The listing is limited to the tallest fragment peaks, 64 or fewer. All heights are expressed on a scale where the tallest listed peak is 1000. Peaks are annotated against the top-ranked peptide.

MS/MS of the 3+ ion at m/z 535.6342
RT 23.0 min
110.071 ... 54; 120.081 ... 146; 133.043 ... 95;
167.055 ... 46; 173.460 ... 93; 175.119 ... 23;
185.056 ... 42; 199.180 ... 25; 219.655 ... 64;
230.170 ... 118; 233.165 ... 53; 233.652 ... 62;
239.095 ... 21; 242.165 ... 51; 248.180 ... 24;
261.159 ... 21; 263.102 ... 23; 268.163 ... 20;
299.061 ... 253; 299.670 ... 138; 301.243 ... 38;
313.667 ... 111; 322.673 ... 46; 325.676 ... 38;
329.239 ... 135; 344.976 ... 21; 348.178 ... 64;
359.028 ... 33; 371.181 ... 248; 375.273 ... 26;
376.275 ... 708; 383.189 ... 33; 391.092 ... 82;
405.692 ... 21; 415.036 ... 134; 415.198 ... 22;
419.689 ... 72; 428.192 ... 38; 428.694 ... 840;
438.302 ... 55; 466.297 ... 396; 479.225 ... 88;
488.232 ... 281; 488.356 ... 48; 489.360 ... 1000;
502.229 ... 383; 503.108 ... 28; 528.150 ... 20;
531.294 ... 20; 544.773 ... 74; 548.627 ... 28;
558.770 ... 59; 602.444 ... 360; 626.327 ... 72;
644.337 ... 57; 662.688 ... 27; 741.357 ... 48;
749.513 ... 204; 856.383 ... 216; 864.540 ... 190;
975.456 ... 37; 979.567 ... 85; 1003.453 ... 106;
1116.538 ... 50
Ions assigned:
- 376.275: y1 +K(tmt)
- 489.360: y2 +I
- 602.444: y3 +L
- 749.513: y4 +F
- 864.540: y5 +D
- 979.567: y6 +N(deam)
- 329.239: b1 +(tmt)-V
- 466.297: b2 +H
- 233.652: b2++
- 626.327: b3 +C(cam)
- 313.667: b3++
- 741.357: b4 +N(deam)
- 371.181: b4++
- 856.383: b5 +D
- 428.694: b5++
- 1003.453: b6 +F
- 502.229: b6++
- 1116.538: b7 +L
- 558.770: b7++
- 419.689: b5-H2O++
- 301.243: a1
- 438.302: a2
- 975.456: a6
- 233.165: int. FL-CO
- 261.159: int. FL
- 263.102: int. DF
- 391.092: int. C(cam)N(deam)D
- 528.150: int. HC(cam)N(deam)D
- 110.071: imm(H)
- 120.081: imm(F)
- 133.043: imm(C(cam))
- 230.170: whole tag
Interpretation: (tmt)-VHC(cam)N(deam)DFLIK(tmt), secure, 99%
Theoretical neutral mass: 1603.8798 Da; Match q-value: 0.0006; Protein: Calicin (CCIN, Q13939); Organism: Homo sapiens; Residues the ladder does not order: none

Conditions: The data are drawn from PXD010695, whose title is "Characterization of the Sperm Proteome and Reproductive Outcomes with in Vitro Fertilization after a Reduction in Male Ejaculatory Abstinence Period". Sample organism: Homo sapiens. Conditions of this sample: material: sperm from semen; clinical group: normal. Cleavage enzyme: trypsin. MS instrument: Orbitrap Fusion | fragmentation: HCD.